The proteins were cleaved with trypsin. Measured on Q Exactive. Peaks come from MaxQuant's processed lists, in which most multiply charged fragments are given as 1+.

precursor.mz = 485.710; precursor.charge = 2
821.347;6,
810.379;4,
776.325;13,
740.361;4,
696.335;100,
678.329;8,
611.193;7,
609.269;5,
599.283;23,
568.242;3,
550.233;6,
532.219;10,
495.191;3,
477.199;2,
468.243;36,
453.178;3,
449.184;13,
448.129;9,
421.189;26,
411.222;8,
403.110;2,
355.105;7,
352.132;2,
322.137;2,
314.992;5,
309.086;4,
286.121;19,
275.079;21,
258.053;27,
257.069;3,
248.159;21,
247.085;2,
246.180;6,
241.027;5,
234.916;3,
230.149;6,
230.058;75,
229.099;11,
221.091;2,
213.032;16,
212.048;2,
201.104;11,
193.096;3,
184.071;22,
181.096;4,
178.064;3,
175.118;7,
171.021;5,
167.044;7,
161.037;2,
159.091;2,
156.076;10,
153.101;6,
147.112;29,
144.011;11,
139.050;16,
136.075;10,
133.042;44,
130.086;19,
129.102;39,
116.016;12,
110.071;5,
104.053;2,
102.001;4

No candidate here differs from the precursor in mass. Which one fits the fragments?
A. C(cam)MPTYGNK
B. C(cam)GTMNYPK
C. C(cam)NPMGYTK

C, peptide C(cam)NPMGYTK. b and y ions matched to peaks: 2 for A, 2 for B and 8 for C.

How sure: 0.99
Annotated peaks:
m/z 104.053: imm M
m/z 129.102: y1-H2O
m/z 130.086: y1-NH3
m/z 133.042: a1
m/z 136.075: imm Y
m/z 147.112: y1
m/z 193.096: internal GY-CO
m/z 201.104: internal PM-CO
m/z 221.091: internal GY
m/z 229.099: internal PM
m/z 230.149: y2-H2O
m/z 247.085: a2
m/z 248.159: y2
m/z 257.069: b2-H2O
m/z 258.053: b2-NH3
m/z 275.079: b2
m/z 286.121: internal PMG
m/z 322.137: internal GYT
m/z 352.132: internal MGY
m/z 355.105: b3-NH3
m/z 411.222: y3
m/z 449.184: internal PMGY
m/z 453.178: internal MGYT
m/z 468.243: y4
m/z 477.199: precursor-NH3++
m/z 550.233: internal PMGYT
m/z 599.283: y5
m/z 678.329: y6-H2O
m/z 696.335: y6
m/z 810.379: y7